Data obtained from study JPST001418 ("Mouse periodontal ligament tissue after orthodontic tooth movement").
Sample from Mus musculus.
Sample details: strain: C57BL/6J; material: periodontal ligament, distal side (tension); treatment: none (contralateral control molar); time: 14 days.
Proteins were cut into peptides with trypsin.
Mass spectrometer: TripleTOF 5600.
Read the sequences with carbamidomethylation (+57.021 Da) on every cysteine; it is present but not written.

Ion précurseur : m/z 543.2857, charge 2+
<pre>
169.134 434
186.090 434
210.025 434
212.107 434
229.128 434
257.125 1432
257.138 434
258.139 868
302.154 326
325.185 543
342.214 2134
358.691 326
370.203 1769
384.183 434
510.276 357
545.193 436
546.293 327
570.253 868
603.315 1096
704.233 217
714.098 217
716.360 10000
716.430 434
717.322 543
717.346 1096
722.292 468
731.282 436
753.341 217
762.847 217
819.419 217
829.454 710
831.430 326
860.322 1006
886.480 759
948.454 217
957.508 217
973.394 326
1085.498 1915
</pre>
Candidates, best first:
1. QQLVDAFHK | 40%
2. anything else | 60%
Neutral mass: 1084.557 Da
Matched peaks: {"229.13": "a2", "257.13": "b2", "342.21": "a3", "358.69": "y6^2+", "370.20": "b3", "716.36": "y6", "829.45": "y7", "957.51": "y8"}